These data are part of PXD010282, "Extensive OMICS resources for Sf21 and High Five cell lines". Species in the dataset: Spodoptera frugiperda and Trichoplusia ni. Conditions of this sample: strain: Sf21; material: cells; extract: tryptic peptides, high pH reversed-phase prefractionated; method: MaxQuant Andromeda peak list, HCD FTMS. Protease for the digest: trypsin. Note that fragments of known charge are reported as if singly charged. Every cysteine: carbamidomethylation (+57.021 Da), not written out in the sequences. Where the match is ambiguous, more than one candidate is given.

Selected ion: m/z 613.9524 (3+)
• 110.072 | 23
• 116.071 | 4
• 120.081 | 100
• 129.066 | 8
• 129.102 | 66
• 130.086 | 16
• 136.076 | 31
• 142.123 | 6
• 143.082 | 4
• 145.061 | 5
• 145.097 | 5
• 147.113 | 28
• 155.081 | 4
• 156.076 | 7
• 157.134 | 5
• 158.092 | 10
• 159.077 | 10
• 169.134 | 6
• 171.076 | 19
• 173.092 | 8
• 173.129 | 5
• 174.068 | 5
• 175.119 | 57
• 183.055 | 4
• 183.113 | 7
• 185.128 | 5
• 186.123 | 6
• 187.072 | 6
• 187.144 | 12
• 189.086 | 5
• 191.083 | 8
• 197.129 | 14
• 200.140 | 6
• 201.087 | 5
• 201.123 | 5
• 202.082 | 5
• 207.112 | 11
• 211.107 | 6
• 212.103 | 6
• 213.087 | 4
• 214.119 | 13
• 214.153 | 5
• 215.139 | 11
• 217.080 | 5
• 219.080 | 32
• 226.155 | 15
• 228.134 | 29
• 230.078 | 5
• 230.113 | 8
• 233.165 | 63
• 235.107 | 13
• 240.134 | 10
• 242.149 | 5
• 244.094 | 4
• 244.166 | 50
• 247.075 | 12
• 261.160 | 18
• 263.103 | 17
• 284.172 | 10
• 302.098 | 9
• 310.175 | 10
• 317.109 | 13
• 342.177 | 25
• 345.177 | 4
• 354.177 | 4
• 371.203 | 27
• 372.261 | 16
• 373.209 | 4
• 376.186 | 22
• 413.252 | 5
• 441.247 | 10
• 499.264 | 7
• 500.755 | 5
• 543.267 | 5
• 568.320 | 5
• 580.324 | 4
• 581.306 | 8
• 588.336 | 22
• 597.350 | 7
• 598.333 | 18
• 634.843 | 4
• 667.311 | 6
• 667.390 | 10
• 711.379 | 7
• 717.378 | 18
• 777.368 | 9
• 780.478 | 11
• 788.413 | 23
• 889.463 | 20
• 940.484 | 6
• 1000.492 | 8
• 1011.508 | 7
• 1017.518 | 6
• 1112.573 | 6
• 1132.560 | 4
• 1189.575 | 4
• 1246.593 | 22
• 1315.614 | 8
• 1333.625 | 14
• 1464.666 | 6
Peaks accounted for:
120.081  imm(F)
129.102  y1-H2O
130.086  y1-NH3
147.113  y1
202.082  int. SGG
226.155  y2-H2O
230.078  int. GGD
233.165  a2
242.149  y4-H2O^2
244.166  y2
261.160  b2
317.109  int. SGGD
345.177  int. SEK
372.261  y3
376.186  b3
500.755  y9-NH3^2
588.336  y5
667.311  y13^2
717.378  y6
788.413  y7
889.463  y8
1000.492  y9-NH3
1017.518  y9
1189.575  y11
1246.593  y12
1315.614  y13-H2O
1333.625  y13
1464.666  y14
Candidate: IFDMSGGDQTAESEKPK
Reliability: 98%
PTMs: none | Elemental formula: C77H122N20O30S | Calculated mass: 1838.8356 Da | Error: -0.1 ppm | Share of listed intensity explained: 45% | Bond coverage: 13 of 16 | Precursor neutral mass: 1838.835 Da | Residues the ladder does not order: I1-F2, G7-D8, S13-E14